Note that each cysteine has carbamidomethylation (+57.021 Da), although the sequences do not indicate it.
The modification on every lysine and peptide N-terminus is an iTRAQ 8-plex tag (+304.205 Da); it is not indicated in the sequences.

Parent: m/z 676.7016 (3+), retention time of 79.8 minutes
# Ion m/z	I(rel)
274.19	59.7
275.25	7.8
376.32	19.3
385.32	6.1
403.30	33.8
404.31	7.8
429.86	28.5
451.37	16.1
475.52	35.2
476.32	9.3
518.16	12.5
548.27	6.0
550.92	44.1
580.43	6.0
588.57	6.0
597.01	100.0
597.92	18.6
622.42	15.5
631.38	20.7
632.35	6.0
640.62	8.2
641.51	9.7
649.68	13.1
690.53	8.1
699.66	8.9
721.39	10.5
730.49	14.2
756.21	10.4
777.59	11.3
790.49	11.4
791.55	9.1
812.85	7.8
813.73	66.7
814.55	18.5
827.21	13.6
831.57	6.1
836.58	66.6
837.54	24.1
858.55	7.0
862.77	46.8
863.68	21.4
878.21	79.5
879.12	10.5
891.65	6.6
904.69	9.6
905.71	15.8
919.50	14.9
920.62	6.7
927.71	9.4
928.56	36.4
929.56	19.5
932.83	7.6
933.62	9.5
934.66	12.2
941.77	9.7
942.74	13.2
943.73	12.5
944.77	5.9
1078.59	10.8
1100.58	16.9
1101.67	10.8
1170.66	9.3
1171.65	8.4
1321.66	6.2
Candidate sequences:
1) AVFVDLEPTVIDEVR with a sodium ion in place of a proton (+21.982 Da); the site is not settled [0.90]
Precursor neutral mass: 2027.083 Da
Assigned peaks:
274.19  y(2)
376.32  b(1)
385.32  y(3)-H2O
403.30  y(3)
404.31  y(3) iso1
475.52  b(6) 2+ or b(2)
550.92  b(7) 2+
597.01  y(10) 2+
622.42  b(3)
631.38  y(5)
632.35  y(5) iso1
690.53  b(10)-H2O 2+
699.66  b(10) 2+
721.39  b(4)
730.49  y(6)
756.21  b(11) 2+
777.59  y(13) 2+
813.73  b(12) 2+
827.21  y(14) 2+
831.57  y(7)
836.58  b(5)
837.54  b(5) iso1
878.21  b(13) 2+
927.71  b(14) 2+
928.56  y(8)
929.56  y(8) iso1
1100.58  b(7)
1101.67  b(7) iso1

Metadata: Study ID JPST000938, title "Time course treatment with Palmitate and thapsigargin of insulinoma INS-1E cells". The sample was sourced from Rattus rattus. Recorded for this sample: material: INS-1E insulinoma cells; strain: INS-1E. Digestion was done with trypsin. Spectra were recorded on LTQ Orbitrap Velos using CID fragmentation. Fragment m/z values are accurate only to about 0.5.